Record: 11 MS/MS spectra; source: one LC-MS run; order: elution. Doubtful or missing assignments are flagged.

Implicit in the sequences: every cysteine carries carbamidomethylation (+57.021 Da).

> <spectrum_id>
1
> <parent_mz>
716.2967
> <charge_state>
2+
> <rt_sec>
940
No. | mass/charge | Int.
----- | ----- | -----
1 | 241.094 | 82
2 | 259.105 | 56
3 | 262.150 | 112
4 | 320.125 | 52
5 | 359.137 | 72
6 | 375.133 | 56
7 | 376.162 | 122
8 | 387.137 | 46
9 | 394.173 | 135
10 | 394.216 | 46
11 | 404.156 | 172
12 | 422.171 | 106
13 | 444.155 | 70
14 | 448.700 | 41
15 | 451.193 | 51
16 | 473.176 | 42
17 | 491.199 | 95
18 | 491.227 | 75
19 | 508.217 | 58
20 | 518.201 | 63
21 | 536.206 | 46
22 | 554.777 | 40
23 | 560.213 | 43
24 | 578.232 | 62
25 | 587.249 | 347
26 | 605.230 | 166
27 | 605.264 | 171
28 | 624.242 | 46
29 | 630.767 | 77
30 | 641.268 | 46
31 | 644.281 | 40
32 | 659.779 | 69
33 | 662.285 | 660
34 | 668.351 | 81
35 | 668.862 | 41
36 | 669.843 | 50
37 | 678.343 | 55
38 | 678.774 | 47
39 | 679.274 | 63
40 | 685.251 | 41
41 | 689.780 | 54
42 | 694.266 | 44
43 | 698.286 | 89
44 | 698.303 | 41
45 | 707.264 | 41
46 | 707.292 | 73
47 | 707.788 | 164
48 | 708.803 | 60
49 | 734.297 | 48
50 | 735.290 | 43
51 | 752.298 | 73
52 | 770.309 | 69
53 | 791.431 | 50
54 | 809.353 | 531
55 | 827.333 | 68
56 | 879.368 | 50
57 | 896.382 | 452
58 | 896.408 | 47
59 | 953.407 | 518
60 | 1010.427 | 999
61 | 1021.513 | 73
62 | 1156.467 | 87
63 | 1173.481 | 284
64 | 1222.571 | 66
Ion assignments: 262.150 y(2), 491.227 y(4), 605.264 y(5), 662.285 y(6), 809.353 y(7), 896.382 y(8), 448.700 y(8)^2+, 953.407 y(9), 1010.427 y(10), 1173.481 y(11), 587.249 y(11)^2+, 630.767 y(12)^2+, 259.105 b(4), 422.171 b(5), 536.206 b(7), 770.309 b(9), 827.333 b(10), 644.281 y(6)-H2O, 879.368 y(8)-NH3, 1156.467 y(11)-NH3, 678.774 y(14)-H2O^2+, 679.274 y(14)-NH3^2+, 241.094 b(4)-H2O, 404.156 b(5)-H2O, 518.201 b(7)-H2O, 605.230 b(8)-H2O, 752.298 b(9)-H2O, 394.173 a(5), 508.217 a(7), 707.292 precursor-H2O^2+, 707.788 precursor-NH3^2+
Suggested sequence: GGGSYGGSFGNNN(+0.98)SR
Match probability: 0.60
Other possibilities: GGGSYGGSFGNN(+0.98)NSR 0.30; GGGSYGGSFGN(+0.98)NNSR 0.05
Positional isomers that this scan does not fully resolve.

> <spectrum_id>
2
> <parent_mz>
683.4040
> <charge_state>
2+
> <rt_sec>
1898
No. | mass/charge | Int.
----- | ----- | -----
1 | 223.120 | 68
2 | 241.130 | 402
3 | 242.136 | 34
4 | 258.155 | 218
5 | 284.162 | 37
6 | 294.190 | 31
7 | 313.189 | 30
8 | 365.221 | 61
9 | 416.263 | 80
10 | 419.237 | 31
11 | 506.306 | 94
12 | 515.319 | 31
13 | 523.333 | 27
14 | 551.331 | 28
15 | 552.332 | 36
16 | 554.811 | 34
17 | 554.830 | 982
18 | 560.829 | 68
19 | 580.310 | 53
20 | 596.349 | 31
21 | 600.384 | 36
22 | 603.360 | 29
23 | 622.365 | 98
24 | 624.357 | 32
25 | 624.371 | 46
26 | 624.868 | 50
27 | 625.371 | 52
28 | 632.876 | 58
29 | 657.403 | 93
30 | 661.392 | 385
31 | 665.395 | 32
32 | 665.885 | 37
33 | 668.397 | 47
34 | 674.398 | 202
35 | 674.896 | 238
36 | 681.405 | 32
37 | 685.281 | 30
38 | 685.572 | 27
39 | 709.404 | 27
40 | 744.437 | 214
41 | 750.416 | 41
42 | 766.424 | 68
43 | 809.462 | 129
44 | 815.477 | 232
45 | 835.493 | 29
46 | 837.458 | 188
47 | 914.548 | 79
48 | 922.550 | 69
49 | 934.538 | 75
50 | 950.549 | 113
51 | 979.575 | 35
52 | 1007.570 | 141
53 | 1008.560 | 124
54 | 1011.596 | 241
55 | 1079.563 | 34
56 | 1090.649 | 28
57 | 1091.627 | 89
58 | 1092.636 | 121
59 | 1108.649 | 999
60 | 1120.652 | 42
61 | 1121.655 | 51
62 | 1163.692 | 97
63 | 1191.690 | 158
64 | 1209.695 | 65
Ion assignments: -
Suggested sequence: no confident match

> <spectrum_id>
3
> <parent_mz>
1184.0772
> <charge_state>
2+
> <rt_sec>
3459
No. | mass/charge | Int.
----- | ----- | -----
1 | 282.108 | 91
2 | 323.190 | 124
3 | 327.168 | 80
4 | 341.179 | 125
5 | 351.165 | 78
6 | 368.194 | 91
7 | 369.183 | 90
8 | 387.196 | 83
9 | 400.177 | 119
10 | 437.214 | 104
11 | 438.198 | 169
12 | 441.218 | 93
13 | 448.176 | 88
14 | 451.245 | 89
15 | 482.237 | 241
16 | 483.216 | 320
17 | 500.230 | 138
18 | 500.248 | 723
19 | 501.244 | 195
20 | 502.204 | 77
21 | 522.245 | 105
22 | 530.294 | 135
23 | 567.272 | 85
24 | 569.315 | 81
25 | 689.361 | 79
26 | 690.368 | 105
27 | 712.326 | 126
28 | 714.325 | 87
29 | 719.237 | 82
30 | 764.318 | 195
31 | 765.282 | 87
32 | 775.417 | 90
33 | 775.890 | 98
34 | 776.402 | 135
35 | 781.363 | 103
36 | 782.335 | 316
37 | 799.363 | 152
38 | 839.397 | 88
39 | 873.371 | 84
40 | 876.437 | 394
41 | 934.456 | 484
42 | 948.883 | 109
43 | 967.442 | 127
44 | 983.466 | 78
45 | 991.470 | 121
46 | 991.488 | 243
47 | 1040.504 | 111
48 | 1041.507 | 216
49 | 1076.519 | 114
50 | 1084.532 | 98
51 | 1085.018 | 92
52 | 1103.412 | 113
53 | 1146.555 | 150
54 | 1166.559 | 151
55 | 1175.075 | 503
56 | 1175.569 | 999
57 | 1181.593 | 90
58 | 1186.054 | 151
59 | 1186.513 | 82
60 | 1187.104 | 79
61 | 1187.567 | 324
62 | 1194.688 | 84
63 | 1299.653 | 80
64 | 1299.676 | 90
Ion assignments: -
Suggested sequence: no confident match

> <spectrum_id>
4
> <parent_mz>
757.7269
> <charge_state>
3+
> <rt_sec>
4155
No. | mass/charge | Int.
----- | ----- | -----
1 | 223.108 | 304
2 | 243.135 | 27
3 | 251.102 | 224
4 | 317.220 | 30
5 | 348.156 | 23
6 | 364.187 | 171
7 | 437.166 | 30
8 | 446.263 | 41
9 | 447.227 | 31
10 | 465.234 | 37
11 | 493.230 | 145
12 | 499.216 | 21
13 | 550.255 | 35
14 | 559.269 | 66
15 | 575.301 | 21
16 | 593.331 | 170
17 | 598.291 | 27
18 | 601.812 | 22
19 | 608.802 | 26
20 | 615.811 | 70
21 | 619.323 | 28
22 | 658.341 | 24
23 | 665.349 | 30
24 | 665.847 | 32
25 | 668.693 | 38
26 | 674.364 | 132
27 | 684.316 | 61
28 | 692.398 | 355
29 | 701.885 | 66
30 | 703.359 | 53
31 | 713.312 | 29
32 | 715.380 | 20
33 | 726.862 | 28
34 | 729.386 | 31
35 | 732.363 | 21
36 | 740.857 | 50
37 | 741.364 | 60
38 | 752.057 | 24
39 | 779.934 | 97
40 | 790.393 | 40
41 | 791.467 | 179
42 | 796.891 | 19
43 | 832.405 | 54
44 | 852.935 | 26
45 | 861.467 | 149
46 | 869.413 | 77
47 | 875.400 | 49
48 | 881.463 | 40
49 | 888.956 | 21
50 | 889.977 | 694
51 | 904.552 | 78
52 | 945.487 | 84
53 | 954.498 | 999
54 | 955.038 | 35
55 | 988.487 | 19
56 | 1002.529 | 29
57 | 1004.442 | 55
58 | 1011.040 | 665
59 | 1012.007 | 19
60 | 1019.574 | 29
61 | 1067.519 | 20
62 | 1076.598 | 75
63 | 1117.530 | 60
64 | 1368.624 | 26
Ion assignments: -
Suggested sequence: no reliable match

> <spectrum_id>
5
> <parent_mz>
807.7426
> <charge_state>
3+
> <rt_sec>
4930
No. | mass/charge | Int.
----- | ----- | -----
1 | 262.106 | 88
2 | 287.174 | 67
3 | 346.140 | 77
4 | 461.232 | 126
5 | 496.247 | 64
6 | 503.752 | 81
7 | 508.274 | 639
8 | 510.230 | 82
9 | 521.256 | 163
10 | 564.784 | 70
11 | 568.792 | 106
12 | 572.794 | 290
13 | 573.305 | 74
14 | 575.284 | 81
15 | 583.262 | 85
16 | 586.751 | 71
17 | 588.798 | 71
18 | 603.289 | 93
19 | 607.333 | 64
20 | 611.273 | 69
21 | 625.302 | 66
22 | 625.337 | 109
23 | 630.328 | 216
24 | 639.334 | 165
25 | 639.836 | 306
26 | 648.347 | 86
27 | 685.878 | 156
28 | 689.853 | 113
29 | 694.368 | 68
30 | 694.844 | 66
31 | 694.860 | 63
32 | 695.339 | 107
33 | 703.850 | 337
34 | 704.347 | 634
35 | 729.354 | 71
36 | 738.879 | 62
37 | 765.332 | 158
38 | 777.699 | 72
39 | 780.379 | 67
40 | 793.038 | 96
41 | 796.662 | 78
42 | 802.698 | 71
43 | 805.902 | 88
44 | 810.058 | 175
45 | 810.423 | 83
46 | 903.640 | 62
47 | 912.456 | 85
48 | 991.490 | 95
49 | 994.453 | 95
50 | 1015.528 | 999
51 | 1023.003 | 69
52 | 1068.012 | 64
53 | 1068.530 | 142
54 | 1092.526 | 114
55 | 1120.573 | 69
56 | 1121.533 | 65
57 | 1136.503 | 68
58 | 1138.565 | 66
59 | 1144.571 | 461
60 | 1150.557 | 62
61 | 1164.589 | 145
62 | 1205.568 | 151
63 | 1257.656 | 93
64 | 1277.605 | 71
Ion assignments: -
Suggested sequence: unknown

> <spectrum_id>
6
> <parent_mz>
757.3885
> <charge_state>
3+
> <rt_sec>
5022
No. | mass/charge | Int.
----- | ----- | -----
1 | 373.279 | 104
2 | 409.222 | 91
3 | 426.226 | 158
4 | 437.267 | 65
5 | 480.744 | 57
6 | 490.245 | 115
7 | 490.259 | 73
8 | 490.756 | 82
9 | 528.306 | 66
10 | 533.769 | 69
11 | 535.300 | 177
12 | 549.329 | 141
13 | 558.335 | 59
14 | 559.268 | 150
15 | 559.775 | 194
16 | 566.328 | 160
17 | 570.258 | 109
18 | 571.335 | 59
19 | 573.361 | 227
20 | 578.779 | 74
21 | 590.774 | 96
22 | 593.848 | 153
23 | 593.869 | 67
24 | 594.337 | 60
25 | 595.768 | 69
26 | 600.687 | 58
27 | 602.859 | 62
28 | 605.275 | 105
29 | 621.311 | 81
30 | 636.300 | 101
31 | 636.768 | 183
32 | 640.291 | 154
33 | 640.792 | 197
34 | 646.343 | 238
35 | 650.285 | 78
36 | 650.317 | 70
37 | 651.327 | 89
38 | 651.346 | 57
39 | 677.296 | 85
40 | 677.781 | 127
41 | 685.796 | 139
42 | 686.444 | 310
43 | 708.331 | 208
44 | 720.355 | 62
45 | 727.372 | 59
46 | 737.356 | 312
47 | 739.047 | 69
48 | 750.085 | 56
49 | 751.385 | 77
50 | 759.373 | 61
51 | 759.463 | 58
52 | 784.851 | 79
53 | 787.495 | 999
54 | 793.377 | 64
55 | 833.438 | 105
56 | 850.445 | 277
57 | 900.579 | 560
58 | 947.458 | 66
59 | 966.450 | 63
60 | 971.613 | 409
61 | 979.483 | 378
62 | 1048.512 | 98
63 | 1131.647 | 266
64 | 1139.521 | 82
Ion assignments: 373.279 y(3), 573.361 y(5), 686.444 y(6), 787.495 y(7), 900.579 y(8), 971.613 y(9), 1131.647 y(10), 566.328 y(10)^2+, 646.343 y(11)^2+, 535.300 b(5), 650.317 b(6), 737.356 b(7), 850.445 b(8), 979.483 b(9), 490.245 b(9)^2+, 1139.521 b(10), 570.258 b(10)^2+, 650.285 b(11)^2+, 685.796 b(12)^2+, 751.385 precursor-H2O^3+
Suggested sequence: VLHNADSLECCALTIQ(+0.98)ALLK
Match probability: 0.95
Molecular formula: C97H164N26O32S2 | Monoisotopic mass: 2269.1446 Da | Error: -0.4 ppm | Backbone bonds with an ion: 12 of 19 | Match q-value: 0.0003 | Stretches of unproven order: V1-A5, Q16-A17, L18-K20

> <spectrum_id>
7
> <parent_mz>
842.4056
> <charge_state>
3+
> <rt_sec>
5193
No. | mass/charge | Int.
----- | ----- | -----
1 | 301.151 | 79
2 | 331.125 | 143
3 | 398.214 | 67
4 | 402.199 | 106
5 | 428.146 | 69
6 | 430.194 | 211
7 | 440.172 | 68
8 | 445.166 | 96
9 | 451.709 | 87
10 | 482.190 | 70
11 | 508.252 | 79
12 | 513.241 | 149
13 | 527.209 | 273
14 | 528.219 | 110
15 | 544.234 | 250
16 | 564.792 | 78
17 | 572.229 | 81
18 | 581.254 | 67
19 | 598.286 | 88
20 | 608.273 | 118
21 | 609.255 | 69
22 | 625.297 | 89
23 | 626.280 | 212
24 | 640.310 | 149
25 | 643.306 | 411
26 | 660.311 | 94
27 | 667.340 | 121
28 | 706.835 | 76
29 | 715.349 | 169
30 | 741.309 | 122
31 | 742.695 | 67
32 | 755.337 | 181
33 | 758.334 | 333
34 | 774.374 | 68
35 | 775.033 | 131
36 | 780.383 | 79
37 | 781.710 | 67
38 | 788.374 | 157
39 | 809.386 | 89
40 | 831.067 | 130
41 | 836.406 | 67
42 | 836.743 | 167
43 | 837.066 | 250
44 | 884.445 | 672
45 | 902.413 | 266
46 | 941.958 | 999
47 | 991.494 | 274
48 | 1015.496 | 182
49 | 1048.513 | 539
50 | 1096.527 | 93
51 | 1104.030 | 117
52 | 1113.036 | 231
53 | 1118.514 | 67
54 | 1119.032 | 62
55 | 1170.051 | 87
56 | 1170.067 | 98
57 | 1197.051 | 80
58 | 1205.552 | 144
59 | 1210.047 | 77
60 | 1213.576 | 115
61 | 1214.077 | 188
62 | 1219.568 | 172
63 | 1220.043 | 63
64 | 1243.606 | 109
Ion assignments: 398.214 y(3), 513.241 y(4), 660.311 y(5), 788.374 y(6), 902.413 y(7), 451.709 y(7)^2+, 1015.496 y(8), 508.252 y(8)^2+, 564.792 y(9)^2+, 1243.606 y(10), 715.349 y(11)^2+, 991.494 y(16)^2+, 1113.036 y(18)^2+, 1170.051 y(19)^2+, 1213.576 y(20)^2+, 809.386 y(20)^3+, 301.151 b(3), 544.234 b(5), 1096.527 b(10), 706.835 y(11)-NH3^2+, 1104.030 y(18)-H2O^2+, 527.209 b(5)-NH3, 836.406 precursor-H2O^3+, 445.166 SNQS(+27.99) internal, 528.219 QFDH internal, 836.743 precursor-H2O^3+ iso1, 1214.077 y(20)^2+ iso1
Suggested sequence: VSNQS(+27.99)LDPQVWDIINQFDHNK
Match probability: 0.85
Other possibilities: none of these 0.15
Molecular formula: C111H165N31O37 | Monoisotopic mass: 2524.1983 Da | Error: -1.3 ppm | Backbone bonds with an ion: 13 of 20 | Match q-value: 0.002 | Stretches of unproven order: Q4-S5, L6-V10, H19-K21

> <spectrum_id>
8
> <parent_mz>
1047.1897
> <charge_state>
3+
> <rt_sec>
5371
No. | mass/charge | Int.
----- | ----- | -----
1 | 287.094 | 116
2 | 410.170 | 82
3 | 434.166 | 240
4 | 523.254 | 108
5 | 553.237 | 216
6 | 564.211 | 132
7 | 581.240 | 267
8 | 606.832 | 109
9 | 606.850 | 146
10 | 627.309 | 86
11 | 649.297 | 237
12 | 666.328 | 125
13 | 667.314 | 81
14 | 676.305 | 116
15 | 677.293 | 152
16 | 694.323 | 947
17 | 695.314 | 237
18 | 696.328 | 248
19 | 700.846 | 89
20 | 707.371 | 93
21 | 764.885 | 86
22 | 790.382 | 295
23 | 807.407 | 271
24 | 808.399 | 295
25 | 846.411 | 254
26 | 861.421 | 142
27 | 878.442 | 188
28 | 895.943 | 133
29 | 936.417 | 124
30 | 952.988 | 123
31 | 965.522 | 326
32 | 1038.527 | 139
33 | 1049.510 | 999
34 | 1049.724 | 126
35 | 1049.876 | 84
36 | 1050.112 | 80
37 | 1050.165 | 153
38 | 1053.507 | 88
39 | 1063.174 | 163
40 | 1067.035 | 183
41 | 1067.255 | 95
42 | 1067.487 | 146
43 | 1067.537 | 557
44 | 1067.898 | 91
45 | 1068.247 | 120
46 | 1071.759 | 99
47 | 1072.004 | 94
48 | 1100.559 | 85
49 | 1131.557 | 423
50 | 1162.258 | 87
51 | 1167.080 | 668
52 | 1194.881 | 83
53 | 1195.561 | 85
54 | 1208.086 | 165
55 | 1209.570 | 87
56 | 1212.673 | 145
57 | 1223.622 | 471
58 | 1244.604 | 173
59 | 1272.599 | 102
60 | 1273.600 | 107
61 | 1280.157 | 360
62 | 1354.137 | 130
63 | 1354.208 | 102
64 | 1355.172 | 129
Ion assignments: -
Suggested sequence: no peptide assigned

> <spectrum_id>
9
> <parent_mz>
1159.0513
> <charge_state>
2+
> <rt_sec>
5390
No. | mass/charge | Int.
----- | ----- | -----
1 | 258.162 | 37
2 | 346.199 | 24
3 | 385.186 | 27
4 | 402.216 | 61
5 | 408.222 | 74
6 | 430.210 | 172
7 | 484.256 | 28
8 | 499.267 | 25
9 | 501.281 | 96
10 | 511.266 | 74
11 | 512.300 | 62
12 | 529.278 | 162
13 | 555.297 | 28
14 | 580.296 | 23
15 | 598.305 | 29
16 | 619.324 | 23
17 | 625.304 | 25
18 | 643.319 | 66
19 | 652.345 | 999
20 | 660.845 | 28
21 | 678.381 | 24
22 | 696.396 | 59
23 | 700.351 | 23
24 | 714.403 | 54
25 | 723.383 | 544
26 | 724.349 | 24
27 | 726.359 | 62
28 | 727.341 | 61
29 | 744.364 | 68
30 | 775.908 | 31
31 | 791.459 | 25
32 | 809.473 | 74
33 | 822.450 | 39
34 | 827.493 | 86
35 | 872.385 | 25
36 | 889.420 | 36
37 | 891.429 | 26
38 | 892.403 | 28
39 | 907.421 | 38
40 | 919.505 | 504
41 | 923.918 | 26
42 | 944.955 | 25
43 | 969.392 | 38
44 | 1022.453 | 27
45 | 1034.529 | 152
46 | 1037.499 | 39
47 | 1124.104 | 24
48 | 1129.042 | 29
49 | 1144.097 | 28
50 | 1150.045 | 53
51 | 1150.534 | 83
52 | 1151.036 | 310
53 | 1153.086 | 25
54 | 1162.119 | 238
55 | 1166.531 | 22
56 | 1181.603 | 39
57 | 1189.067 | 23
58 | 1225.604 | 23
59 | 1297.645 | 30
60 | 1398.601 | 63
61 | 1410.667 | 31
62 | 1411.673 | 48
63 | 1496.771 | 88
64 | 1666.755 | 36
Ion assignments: 408.222 y(4), 555.297 y(5), 652.345 y(6), 723.383 y(7), 822.450 y(8), 919.505 y(9), 1034.529 y(10), 1181.603 y(11), 1410.667 y(13), 1037.499 y(18)^2+, 430.210 b(4), 529.278 b(5), 643.319 b(6), 744.364 b(7), 907.421 b(8), 1022.453 b(9), 1398.601 b(12), 511.266 b(5)-H2O, 625.304 b(6)-H2O, 726.359 b(7)-H2O, 727.341 b(7)-NH3, 889.420 b(8)-H2O, 402.216 a(4), 501.281 a(5), 1150.045 precursor-H2O^2+, 1150.534 precursor-NH3^2+, 499.267 VWVN internal, 1411.673 y(13) iso1
Suggested sequence: GSVWVNTYDNFDPVAPFGGFK
Match probability: 0.99
Molecular formula: C110H149N25O31 | Monoisotopic mass: 2316.0851 Da | Error: +1.3 ppm | Backbone bonds with an ion: 15 of 20 | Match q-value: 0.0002 | Stretches of unproven order: G1-V3, G18-K21

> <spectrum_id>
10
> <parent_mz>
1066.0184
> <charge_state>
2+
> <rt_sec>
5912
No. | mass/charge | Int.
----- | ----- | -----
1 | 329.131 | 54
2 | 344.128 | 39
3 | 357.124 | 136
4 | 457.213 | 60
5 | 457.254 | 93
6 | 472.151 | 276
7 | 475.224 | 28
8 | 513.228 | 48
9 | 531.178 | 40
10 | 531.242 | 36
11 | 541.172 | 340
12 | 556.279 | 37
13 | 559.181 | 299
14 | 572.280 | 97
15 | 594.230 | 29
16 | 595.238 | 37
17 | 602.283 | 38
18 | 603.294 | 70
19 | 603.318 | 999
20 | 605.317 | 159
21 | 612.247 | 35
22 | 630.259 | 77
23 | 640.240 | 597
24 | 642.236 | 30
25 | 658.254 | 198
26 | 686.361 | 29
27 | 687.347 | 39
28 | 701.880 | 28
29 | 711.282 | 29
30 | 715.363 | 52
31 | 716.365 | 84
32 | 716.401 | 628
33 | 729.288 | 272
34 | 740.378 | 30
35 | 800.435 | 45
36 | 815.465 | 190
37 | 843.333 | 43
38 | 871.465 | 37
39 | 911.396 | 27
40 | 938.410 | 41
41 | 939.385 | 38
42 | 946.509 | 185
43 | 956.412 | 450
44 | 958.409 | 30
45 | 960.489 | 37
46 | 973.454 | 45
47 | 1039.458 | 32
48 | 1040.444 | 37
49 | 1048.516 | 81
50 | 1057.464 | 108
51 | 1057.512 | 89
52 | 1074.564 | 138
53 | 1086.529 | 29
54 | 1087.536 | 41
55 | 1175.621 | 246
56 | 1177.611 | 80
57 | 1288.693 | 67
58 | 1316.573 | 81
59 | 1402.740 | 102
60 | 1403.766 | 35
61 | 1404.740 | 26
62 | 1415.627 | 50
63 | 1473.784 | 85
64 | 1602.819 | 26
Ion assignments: 603.318 y(5), 716.401 y(6), 815.465 y(7), 946.509 y(8), 1074.564 y(9), 1175.621 y(10), 1288.693 y(11), 1402.740 y(12), 701.880 y(12)^2+, 1473.784 y(13), 357.124 b(3), 472.151 b(4), 559.181 b(5), 658.254 b(6), 729.288 b(7), 843.333 b(8), 956.412 b(9), 1057.464 b(10), 1316.573 b(12), 1415.627 b(13), 541.172 b(5)-H2O, 640.240 b(6)-H2O, 711.282 b(7)-H2O, 938.410 b(9)-H2O, 939.385 b(9)-NH3, 1039.458 b(10)-H2O, 1040.444 b(10)-NH3, 329.131 a(3), 630.259 a(6), 1057.512 precursor-NH3^2+, 344.128 PDM internal, 457.213 LPDM internal
Suggested sequence: CN(-17.03)VDSVANLTQMVLPDMIK
Match probability: 0.75
Other possibilities: none of these 0.25

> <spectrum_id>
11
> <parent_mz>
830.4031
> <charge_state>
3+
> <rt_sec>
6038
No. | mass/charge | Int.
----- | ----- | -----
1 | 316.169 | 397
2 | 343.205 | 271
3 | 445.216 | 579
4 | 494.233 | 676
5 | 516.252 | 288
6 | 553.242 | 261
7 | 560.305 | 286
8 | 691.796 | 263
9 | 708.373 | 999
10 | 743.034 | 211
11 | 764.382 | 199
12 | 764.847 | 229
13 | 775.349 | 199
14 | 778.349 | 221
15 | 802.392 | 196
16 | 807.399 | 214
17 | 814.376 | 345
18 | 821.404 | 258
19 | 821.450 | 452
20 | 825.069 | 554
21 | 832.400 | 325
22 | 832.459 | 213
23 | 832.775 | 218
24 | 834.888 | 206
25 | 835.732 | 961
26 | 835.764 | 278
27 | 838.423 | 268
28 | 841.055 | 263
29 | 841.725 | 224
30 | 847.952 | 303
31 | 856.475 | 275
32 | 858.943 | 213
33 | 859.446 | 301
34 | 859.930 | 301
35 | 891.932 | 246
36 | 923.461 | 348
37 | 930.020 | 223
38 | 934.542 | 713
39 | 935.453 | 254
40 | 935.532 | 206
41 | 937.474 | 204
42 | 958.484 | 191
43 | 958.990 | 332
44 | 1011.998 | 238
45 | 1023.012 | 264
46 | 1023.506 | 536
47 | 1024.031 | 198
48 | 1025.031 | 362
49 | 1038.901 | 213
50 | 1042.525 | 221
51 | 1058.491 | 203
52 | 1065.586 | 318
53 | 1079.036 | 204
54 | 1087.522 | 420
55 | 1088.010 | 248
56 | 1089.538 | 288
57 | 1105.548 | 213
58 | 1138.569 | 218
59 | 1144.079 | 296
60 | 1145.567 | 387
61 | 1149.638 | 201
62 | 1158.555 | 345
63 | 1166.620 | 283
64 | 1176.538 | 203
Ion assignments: 494.233 y(4), 708.373 y(6), 821.450 y(7), 934.542 y(8), 1065.586 y(9), 1166.620 y(10), 847.952 y(15)^2+, 1023.012 y(18)^2+, 1087.522 y(19)^2+, 1144.079 y(20)^2+, 316.169 b(3), 445.216 b(4), 1176.538 b(11), 1079.036 y(19)-NH3^2+, 1023.506 y(18)^2+ iso1
Suggested sequence: AMLEEAQGPINFTMLLTLFGDR and a sodium ion in place of a proton (+21.982 Da), position not fixed by the fragments
Match probability: 0.90

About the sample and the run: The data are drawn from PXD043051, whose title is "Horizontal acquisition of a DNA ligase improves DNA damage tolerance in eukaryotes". The sample under study is from Adineta vaga. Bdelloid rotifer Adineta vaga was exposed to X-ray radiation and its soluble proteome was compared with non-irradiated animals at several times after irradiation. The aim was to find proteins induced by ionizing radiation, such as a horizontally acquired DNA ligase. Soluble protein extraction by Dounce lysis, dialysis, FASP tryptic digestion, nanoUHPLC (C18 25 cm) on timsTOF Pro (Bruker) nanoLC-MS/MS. Sample conditions: material: whole animal soluble protein extract. The proteins had been digested by trypsin. Spectrometer: timsTOF Pro.